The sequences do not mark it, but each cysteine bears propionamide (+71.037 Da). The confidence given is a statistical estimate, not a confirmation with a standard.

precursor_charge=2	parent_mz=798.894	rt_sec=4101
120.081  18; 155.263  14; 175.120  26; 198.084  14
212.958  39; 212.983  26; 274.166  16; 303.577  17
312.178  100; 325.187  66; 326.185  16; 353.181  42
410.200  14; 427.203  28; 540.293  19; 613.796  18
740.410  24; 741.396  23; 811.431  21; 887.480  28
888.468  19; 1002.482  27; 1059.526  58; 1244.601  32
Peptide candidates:
1. (pyro)-QAAVGQGDFSLLDHR, 0.99
Calculated monoisotopic mass: 1595.7692 Da | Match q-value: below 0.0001 | Neutral mass: 1595.773 Da | Order not fixed by the main ion series: Q1-V4, S10-L11
Peak labels:
120.081: F immonium
175.120: y1
312.178: y2
325.187: a4
353.181: b4
410.200: b5
427.203: y3
540.293: y4
613.796: y11-H2O++
740.410: y6
887.480: y7
1002.482: y8
1059.526: y9
1244.601: y11

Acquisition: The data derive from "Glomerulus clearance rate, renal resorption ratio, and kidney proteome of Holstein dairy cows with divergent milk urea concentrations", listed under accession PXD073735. The sample under study is from Bos taurus. Experimental condition: strain: German Holstein; material: kidney cortex and medulla; medium: total mixed ration, 15% crude protein. Digestion was done with trypsin. The instrument used was Q Exactive HF.